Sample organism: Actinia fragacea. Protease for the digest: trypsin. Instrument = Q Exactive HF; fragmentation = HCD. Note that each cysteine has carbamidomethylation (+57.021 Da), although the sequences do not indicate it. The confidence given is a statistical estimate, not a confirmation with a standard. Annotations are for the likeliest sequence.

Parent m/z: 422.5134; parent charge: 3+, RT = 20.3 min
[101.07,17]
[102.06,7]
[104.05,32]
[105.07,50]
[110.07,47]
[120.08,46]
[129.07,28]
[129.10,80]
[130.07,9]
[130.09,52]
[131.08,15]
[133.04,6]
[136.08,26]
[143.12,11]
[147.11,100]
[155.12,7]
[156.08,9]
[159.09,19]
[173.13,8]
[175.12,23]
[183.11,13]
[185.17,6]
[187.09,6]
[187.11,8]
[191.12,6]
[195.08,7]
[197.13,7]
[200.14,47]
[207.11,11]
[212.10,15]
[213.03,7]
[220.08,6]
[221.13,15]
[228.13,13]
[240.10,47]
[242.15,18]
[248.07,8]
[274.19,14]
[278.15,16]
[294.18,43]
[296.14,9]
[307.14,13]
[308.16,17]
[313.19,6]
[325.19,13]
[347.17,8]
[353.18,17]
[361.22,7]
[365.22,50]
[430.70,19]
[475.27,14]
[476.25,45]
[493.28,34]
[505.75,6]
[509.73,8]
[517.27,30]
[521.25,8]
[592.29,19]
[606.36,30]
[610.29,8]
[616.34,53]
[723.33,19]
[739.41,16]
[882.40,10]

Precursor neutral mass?
Mass (neutral) 1264.518 Da, computed as (m/z − 1.00728) × 3.

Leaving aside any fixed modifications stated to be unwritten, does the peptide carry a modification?
No modification to report.

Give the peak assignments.
104.05 M immonium
110.07 H immonium
129.10 y1-H2O
130.09 y1-NH3
133.04 C(cam) immonium
147.11 y1
159.09 W immonium
220.08 a2
248.07 b2
278.15 y2
296.14 internal GTH
430.70 y7++
509.73 y9++
521.25 y4
592.29 y5
723.33 y6

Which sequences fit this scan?
SCGTHMAGWMK (prob. 99%)

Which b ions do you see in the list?
b2.

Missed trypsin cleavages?
Zero missed sites.

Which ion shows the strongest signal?
Ion: y1. m/z: 147.11. Corresponds to the last residue (K), charge 1+.

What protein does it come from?
Pancreatic secretory granule membrane major glycoprotein GP2-like (LOC116300795, A0A6P8IFQ9, Actinia tenebrosa), residues 184 to 194.